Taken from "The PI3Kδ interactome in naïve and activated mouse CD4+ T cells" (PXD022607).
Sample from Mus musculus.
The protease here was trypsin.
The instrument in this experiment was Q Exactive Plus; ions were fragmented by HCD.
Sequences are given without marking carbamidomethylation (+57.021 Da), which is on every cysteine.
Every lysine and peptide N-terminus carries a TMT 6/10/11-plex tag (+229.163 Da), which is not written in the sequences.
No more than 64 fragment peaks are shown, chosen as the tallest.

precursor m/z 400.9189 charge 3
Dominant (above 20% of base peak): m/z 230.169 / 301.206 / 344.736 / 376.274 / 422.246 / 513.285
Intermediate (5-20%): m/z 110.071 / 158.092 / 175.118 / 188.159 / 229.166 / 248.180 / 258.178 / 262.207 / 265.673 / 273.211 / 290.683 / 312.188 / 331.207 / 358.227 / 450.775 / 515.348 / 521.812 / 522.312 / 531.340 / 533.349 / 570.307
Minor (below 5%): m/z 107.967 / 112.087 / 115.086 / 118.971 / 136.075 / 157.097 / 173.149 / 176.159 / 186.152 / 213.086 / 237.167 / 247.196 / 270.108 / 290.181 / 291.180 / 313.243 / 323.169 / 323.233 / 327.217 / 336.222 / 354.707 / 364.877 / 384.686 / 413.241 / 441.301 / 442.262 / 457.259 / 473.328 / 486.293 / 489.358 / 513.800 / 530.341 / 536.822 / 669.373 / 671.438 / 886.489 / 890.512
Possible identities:
* APDGVRK	0.99
PTMs: only the fixed ones
Chemical formula: C47[13C]8H95N13[15N]2O14
Monoisotopic mass: 1199.7392 Da
Error: -3.6 ppm
Intensity explained: 59%
Observed mass: 1199.735 Da
Order not fixed by the main ion series: P2-D3
Assignments: 376.274 y1, 344.736 y4²⁺, 450.775 y6²⁺, 301.206 b1, 513.285 b3, 570.307 b4, 669.373 b5, 413.241 b6²⁺, 515.348 y2-NH3, 258.178 y2-NH3²⁺, 671.438 y4-NH3, 336.222 y4-NH3²⁺, 442.262 y6-NH3²⁺, 273.211 a1, 157.097 internal GV, 213.086 internal PD, 270.108 internal PDG, 112.087 Imm-R-NH3, 230.169 cleaved tag